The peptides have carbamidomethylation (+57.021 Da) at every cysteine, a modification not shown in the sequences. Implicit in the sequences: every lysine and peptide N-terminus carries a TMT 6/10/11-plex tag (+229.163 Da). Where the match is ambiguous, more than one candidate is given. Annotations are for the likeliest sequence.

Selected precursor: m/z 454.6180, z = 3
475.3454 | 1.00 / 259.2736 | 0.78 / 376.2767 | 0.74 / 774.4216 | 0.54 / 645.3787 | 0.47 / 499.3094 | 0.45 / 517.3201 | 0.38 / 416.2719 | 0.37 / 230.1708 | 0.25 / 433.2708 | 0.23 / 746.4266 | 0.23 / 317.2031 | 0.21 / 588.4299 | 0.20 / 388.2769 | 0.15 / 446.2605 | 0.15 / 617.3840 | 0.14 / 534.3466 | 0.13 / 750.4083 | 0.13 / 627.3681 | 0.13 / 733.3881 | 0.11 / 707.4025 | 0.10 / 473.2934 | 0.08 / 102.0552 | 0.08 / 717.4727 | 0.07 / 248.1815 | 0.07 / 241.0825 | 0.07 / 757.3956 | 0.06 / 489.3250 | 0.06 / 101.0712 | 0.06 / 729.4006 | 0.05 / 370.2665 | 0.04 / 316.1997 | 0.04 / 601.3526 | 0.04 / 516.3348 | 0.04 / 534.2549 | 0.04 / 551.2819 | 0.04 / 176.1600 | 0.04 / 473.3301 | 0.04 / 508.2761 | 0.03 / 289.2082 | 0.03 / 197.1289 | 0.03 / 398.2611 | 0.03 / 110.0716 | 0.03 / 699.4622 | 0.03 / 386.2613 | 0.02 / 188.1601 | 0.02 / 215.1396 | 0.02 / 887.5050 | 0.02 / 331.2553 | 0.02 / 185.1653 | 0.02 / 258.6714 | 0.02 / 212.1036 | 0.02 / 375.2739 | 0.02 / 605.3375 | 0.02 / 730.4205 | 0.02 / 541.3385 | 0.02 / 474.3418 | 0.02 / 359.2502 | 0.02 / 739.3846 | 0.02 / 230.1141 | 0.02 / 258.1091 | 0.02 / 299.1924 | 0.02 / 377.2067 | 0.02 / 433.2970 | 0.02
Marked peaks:
ion	m/z
y_1 +K	376.2767
y_2 +V	475.3454
y_3 +I	588.4299
y_4 +E	717.4727
y_6(3+) +TQ	316.1997
b_1 +S	317.2031
b_2 +V	416.2719
b_3 +T	517.3201
b_4 +Q	645.3787
b_5 +E	774.4216
b_6 +I	887.5050
y_1-17	359.2502
y_4-18	699.4622
b_2-18	398.2611
b_3-18	499.3094
b_4-18	627.3681
b_5-17	757.3956
a_1	289.2082
a_2	388.2769
a_3	489.3250
a_4	617.3840
a_5	746.4266
internal TQ-18	212.1036
internal TQ	230.1141
internal QE	258.1091
immonium Q	101.0712
immonium E	102.0552
tag ion	230.1708
First choice: SVTQEIVK (confidence 0.99)
Modified residues: only the fixed ones
Calculated monoisotopic mass: 1360.8332 Da
Protein: Malate dehydrogenase (mdh, P49814)
Residues: 106-113

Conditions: The sample originates from Bacillus subtilis PY79. Experimental condition: strain: PY79; material: mature spores; extract: high pH reversed-phase peptide fraction; fraction: 4. Enzyme: trypsin. Note that the instrument was Orbitrap Fusion.